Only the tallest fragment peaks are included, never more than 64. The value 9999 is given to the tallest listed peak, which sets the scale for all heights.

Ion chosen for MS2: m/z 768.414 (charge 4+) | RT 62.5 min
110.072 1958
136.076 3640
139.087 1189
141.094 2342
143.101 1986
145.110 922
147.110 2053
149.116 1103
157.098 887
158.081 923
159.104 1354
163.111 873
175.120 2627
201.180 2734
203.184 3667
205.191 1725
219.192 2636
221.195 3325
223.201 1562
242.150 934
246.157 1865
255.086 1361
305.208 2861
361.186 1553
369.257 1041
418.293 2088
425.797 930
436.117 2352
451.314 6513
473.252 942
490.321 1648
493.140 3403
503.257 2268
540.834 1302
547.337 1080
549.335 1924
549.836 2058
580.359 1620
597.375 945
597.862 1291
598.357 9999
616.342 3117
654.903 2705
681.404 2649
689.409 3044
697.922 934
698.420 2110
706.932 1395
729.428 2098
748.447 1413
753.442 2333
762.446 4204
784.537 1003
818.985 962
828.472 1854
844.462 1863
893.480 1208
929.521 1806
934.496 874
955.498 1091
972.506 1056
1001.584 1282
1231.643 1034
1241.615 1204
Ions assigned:
m/z 175.120: y1 +R
m/z 246.157: y2 +A
m/z 503.257: y4 +QE
m/z 616.342: y5 +I
m/z 729.428: y6 +I
m/z 844.462: y7 +D
m/z 369.257: b1++ +[+304.2054]-K[+304.2054]
m/z 425.797: b2++ +L
m/z 490.321: b3++ +E
m/z 598.357: b5++ +TD
m/z 654.903: b6++ +I
m/z 698.420: b7++ +S
m/z 762.446: b8++ +Q
m/z 818.985: b9++ +I
m/z 955.498: y8-H2O
m/z 689.409: b7-H2O++
m/z 753.442: b8-H2O++
Best match: [+304.2054]-K[+304.2054]LETDISQIQGEM[+15.9949]EDIIQEAR
How sure: 90%
Formula: C116[13C]14H220N34[15N]2O46S
Share of listed intensity explained: 34%
Bonds covered: 14 of 20
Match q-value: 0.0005
Stretches of unproven order: T4-D5, Q10-E14, Q18-E19

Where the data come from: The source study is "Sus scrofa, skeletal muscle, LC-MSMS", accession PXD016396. Material from Sus scrofa domesticus was analysed. Recorded for this sample: run type: fraction series; strain: Duroc x Landrace x Large White crossbred; material: longissimus dorsi skeletal muscle; multiplexed diets: control (1.31% lysine), lysine deficiency (0.83% lysine), lysine rescue, pooled reference; fraction: 10. Proteolysis was carried out with trypsin. Measured on Orbitrap Fusion (HCD).